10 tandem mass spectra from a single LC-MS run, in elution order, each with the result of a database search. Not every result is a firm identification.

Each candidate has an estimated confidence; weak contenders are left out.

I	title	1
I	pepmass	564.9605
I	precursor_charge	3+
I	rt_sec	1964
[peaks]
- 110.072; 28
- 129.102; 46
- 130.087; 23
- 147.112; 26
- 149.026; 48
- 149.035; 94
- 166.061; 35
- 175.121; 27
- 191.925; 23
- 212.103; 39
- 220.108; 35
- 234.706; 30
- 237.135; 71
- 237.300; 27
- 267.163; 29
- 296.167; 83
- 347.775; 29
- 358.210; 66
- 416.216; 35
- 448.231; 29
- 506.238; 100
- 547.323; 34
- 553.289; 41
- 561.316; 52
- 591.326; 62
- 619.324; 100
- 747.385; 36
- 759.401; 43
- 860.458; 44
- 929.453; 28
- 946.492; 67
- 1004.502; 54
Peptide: VHGPGIQSGTTNK(+58.01)PNK
Confidence: 70%
What each peak is: b_2 (237.135) | y_3 (358.210) | y_9 (1004.502) | b_6 (561.316) | y_1-H2O (129.102) | y_7 (860.458) | y_6 (759.401) | int GPG (212.103) | b_5 (448.231) | H immonium (110.072) | y_1 (147.112) | y_1-NH3 (130.087)

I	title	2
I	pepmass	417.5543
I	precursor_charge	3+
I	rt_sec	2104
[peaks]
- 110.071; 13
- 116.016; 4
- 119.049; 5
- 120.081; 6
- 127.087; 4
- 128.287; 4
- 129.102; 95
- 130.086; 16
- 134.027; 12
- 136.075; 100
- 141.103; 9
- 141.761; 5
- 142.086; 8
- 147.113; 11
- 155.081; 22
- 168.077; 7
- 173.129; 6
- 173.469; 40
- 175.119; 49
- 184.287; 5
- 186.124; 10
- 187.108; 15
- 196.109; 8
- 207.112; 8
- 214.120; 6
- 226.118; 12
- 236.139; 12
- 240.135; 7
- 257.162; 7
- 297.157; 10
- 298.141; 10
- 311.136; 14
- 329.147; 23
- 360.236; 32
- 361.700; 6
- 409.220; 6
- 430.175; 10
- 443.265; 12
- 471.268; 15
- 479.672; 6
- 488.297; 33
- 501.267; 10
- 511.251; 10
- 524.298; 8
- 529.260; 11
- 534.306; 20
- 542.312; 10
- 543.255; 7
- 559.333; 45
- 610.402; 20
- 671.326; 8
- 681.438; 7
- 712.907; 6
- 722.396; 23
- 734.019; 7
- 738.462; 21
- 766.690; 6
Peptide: (+27.99)-GKDSLYAQGKR
Confidence: 80%
What each peak is: Y immonium (136.075) | y_1 (175.119) | y_5 (559.333) | y_4 (488.297) | y_3 (360.236) | b_3 (329.147) | y_6 (722.396) | y_4-NH3 (471.268) | b_3-H2O (311.136) | y_4-NH3 2+ (236.139) | b_5 (529.260) | b_5-H2O (511.251) | a_2 (186.124) | a_5 (501.267) | y_5-NH3 (542.312) | b_2-H2O (196.109) | b_2 (214.120) | y_6 2+ (361.700)

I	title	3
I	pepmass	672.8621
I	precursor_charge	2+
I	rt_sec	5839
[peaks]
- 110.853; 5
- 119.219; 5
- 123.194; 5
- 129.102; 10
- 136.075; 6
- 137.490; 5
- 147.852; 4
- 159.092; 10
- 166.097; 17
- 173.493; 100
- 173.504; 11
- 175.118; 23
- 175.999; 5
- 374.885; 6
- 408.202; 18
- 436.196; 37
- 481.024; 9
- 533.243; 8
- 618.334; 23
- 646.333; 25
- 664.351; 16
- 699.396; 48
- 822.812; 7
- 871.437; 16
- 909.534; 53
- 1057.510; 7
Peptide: RPSRC(+58.01)TGGVVVR
Confidence: 35%
What each peak is: y_1 (175.118) | precursor-NH3 2+ (664.351)

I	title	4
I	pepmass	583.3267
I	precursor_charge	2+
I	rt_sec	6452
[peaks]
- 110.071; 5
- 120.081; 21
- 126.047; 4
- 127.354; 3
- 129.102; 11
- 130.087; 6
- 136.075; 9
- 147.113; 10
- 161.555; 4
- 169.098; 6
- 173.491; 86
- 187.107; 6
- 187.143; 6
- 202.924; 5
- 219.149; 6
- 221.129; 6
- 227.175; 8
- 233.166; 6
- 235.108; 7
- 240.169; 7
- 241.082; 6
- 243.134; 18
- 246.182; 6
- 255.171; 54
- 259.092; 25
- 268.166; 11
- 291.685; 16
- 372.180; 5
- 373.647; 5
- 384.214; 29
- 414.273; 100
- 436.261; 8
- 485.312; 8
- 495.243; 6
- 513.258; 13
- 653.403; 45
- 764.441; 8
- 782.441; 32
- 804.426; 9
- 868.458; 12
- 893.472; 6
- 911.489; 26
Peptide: (+27.99)-IIEEAPAPGIK
Confidence: 85%
What each peak is: y_4 (414.273) | b_2 (255.171) | y_7 (653.403) | y_8 (782.441) | b_3 (384.214) | y_9 (911.489) | int EE (259.092) | int IE (243.134) | y_6 2+ (291.685) | b_4 (513.258) | int PGI (268.166) | y_1-H2O (129.102) | y_1 (147.113) | a_2 (227.175) | y_5 (485.312) | y_8-H2O (764.441) | y_9-H2O (893.472) | int AP (169.098) | y_1-NH3 (130.087) | int EE-H2O (241.082) | b_4-H2O (495.243) | int IEE (372.180)

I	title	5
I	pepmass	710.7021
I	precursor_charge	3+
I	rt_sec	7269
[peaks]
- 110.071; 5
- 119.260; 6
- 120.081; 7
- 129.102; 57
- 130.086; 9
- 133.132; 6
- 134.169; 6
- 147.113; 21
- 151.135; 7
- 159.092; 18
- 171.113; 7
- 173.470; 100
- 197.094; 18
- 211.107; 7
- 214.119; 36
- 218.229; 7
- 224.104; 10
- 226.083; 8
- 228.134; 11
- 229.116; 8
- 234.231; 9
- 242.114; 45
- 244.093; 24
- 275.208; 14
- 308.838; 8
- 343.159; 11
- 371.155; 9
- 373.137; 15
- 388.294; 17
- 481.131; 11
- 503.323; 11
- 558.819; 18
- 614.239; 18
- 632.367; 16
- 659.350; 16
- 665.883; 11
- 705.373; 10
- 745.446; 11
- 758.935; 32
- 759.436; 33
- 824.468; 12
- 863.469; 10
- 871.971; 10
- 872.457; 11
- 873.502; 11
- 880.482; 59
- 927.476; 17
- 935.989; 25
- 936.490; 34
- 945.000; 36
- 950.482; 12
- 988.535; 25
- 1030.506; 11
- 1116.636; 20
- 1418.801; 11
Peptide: (+27.99)-NVENEVSTLKDQLEDLKK
Confidence: 85%
What each peak is: y_15 2+ (880.482) | y_1-H2O (129.102) | b_2 (242.114) | y_16 2+ (945.000) | a_2 (214.119) | y_16-NH3 2+ (936.490) | y_13 2+ isotope (759.436) | y_13 2+ (758.935) | y_16-H2O 2+ (935.989) | y_8 (988.535) | int EN (244.093) | y_1 (147.113) | y_9 (1116.636) | b_5 (614.239) | y_9 2+ (558.819) | y_3 (388.294) | y_5 (632.367) | int ENE (373.137) | y_2 (275.208) | a_3 (343.159) | y_7 (873.502) | y_6 (745.446) | y_4 (503.323) | y_11 2+ (665.883) | y_15-NH3 2+ (871.971) | b_2-H2O (224.104) | y_1-NH3 (130.086) | b_3 (371.155) | int EN-H2O (226.083)

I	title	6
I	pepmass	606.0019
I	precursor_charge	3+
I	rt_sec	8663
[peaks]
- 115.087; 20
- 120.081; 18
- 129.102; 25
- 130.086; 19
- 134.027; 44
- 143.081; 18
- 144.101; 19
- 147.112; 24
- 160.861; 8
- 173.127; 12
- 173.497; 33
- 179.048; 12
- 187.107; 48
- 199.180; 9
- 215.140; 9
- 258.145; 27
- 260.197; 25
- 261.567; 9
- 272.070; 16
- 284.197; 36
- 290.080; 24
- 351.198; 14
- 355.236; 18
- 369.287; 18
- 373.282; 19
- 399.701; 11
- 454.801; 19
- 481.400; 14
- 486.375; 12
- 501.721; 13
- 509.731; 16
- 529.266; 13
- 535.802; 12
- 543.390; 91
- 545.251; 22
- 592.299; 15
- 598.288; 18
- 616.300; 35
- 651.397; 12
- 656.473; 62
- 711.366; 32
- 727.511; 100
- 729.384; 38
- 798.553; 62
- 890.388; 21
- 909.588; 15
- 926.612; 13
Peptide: AAAK(+58.01)ESLC(+58.01)QAALGLILK
Confidence: 70%
What each peak is: y_7 (727.511) | y_5 (543.390) | y_8 (798.553) | y_6 (656.473) | b_7 (729.384) | int LGL (284.197) | b_6 (616.300) | b_7-H2O (711.366) | int AK(+58.01) (258.145) | y_1-H2O (129.102) | y_2 (260.197) | y_1 (147.112) | int C(+58.01)Q (290.080) | b_10 2+ (545.251) | b_8 (890.388) | a_2 (115.087) | y_3 (373.282) | y_1-NH3 (130.086) | int ALGL (355.236) | b_2 (143.081) | b_6-H2O (598.288) | b_9 2+ (509.731) | y_9-NH3 (909.588) | y_9 (926.612) | b_5 (529.266) | y_10-NH3 2+ (535.802)

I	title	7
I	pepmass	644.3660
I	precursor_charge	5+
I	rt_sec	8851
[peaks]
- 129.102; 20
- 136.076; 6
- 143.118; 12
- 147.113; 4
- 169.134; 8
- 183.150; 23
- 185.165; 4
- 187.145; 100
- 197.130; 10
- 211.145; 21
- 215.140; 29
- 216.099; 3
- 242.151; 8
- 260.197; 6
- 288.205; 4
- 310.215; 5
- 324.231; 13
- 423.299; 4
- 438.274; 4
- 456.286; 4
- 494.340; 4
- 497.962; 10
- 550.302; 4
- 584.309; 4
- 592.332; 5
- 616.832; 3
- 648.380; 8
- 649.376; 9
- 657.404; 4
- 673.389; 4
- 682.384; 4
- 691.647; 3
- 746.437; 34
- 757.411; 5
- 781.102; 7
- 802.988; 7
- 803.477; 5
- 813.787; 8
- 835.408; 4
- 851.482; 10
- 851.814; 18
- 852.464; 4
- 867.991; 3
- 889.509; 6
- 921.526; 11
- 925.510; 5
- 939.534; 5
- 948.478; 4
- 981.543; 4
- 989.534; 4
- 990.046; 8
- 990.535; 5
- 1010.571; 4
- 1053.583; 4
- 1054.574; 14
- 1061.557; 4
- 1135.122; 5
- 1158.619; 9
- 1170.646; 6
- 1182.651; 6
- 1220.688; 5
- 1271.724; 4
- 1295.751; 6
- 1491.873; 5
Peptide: no reliable match

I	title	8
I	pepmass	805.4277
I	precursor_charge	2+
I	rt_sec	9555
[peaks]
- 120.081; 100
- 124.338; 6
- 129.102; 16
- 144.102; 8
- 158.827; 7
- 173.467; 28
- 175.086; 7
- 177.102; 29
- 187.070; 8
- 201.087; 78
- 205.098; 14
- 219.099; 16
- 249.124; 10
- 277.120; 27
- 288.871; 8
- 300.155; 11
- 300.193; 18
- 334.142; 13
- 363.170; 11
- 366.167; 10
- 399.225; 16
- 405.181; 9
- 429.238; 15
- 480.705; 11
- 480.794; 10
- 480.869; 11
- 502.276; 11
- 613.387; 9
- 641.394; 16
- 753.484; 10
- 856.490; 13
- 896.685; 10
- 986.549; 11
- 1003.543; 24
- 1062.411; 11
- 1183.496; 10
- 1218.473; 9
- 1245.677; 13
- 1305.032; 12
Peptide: LK(+58.01)EIVTNFLAGFEA
Confidence: 75%
What each peak is: F immonium (120.081) | y_2-H2O (201.087) | int GF-CO (177.102) | int FE (277.120) | b_8 (1003.543) | b_2 (300.193) | y_2 (219.099) | b_5 (641.394) | b_3 (429.238) | int GF (205.098) | b_7 (856.490) | int GFE (334.142) | b_8 2+ (502.276) | int TNF (363.170) | y_3 (366.167) | int FE-CO (249.124) | y_4-H2O (405.181)

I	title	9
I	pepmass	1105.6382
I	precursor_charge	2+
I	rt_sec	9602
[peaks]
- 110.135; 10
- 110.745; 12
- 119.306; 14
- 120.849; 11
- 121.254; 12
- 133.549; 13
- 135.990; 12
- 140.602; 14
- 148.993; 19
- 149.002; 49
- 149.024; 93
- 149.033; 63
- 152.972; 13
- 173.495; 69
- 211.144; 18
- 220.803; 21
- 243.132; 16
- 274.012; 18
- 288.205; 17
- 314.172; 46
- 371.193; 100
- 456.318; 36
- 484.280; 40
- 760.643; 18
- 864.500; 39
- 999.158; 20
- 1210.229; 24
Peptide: (+27.99)-TLAGLPLLVAYKEDEIPVLK
Confidence: 40%
What each peak is: b_4 (371.193) | b_3 (314.172) | b_5 (484.280) | y_4 (456.318) | b_2 (243.132)

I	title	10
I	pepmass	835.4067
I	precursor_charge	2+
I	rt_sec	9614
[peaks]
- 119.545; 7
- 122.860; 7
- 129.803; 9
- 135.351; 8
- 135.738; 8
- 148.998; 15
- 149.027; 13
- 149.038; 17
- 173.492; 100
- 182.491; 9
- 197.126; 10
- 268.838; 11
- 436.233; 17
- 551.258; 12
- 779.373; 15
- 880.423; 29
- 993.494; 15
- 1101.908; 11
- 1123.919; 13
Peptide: VSVEDFLTDLN(+0.98)NFR
Confidence: 90%
What each peak is: y_7 (880.423) | y_3 (436.233) | y_6 (779.373) | y_8 (993.494) | y_4 (551.258)

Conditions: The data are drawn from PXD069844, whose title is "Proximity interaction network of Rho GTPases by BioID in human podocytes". The sample analysed here came from Homo sapiens. The sample: material: immortalized podocytes, streptavidin pulldown. The protease here was trypsin. Recorded on Orbitrap Fusion.